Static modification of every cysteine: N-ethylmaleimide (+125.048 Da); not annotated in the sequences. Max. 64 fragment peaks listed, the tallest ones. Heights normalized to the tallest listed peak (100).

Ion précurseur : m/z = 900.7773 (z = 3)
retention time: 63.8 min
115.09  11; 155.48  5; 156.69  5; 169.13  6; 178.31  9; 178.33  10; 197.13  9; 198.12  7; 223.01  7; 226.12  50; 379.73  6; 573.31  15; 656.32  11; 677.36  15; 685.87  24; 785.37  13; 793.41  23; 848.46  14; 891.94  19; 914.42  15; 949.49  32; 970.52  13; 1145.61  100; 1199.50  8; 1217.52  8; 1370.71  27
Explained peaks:
169.13: int(PV-CO)
197.13: int(PV)
198.12: int(PQ-CO)
226.12: int(PQ)
573.31: y11^2+
656.32: b6
677.36: y13-NH3^2+
685.87: y13^2+
785.37: b7
848.46: y8
914.42: b8
949.49: y9
1145.61: y11
1199.50: b11-H2O
1217.52: b11
1370.71: y13
Leading candidate: ADLQDLEESESLPQPVTSNQTTAVK
Match confidence: very likely
Formula: C113H186N30O46
Theoretical neutral mass: 2699.3137 Da
Intensity explained: 77%
Bonds covered: 8 of 24
Measured neutral mass: 2699.310 Da
Order not shown by the fragments: A1-L6, S9-S11, P13-Q14, P15-V16, S18-K25

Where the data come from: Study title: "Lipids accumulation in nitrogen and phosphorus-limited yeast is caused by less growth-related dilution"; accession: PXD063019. The study covers Yarrowia lipolytica and Rhodotorula toruloides. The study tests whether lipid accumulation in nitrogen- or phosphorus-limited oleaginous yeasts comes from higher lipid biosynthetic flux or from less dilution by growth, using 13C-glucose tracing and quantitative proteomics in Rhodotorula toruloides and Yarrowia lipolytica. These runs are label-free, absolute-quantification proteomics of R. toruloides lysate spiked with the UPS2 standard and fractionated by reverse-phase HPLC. Cleaved with trypsin. Dissociation method: HCD.